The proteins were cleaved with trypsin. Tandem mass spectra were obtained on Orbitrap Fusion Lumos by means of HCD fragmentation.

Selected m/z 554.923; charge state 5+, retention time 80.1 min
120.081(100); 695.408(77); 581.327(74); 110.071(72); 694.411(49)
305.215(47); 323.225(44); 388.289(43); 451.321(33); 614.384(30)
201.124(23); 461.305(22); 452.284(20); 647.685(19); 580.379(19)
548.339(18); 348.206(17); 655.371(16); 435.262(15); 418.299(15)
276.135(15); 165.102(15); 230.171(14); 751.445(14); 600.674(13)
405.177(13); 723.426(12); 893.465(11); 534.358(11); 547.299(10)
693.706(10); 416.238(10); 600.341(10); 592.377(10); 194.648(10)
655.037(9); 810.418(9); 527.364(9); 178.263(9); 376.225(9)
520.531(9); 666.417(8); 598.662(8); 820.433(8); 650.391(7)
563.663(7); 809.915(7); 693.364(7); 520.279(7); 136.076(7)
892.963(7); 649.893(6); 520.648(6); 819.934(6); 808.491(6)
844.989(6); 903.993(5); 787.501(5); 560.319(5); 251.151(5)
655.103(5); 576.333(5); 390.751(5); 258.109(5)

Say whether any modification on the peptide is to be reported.
Yes. Modification(s): a TMTpro tag on K2, a TMTpro tag on K11 and a TMTpro tag on K14.

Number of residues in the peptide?
14 amino acid residues.

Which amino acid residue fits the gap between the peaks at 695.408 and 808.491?
The residue mass of leucine or isoleucine (L/I) is 113.084, which matches the gap of 113.083.

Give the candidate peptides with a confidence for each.
FK[TMTpro]DIFQEIFDK[TMTpro]HYK[TMTpro] 0.99

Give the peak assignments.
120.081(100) [F immonium]; 695.408(77) [b3]; 581.327(74) [none]; 110.071(72) [H immonium]; 694.411(49) [none]
305.215(47) [whole tag]; 323.225(44) [none]; 388.289(43) [none]; 451.321(33) [y1]; 614.384(30) [y2]
201.124(23) [none]; 461.305(22) [none]; 452.284(20) [none]; 647.685(19) [none]; 580.379(19) [b2]
548.339(18) [none]; 348.206(17) [b3^2]; 655.371(16) [y10^3 isotope]; 435.262(15) [none]; 418.299(15) [none]
276.135(15) [none]; 165.102(15) [none]; 230.171(14) [none]; 751.445(14) [y3]; 600.674(13) [none]
405.177(13) [internal-FQE]; 723.426(12) [y6^2]; 893.465(11) [none]; 534.358(11) [none]; 547.299(10) [none]
693.706(10) [none]; 416.238(10) [none]; 600.341(10) [none]; 592.377(10) [y4^2]; 194.648(10) [none]
655.037(9) [y10^3]; 810.418(9) [none]; 527.364(9) [none]; 178.263(9) [none]; 376.225(9) [y3^2]
520.531(9) [none]; 666.417(8) [none]; 598.662(8) [none]; 820.433(8) [none]; 650.391(7) [y5^2 isotope]
563.663(7) [none]; 809.915(7) [none]; 693.364(7) [none]; 520.279(7) [none]; 136.076(7) [Y immonium]
892.963(7) [none]; 649.893(6) [y5^2]; 520.648(6) [none]; 819.934(6) [none]; 808.491(6) [b4]
844.989(6) [none]; 903.993(5) [none]; 787.501(5) [none]; 560.319(5) [none]; 251.151(5) [y3^3]
655.103(5) [none]; 576.333(5) [none]; 390.751(5) [none]; 258.109(5) [none]

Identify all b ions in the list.
b2, b3 and b4.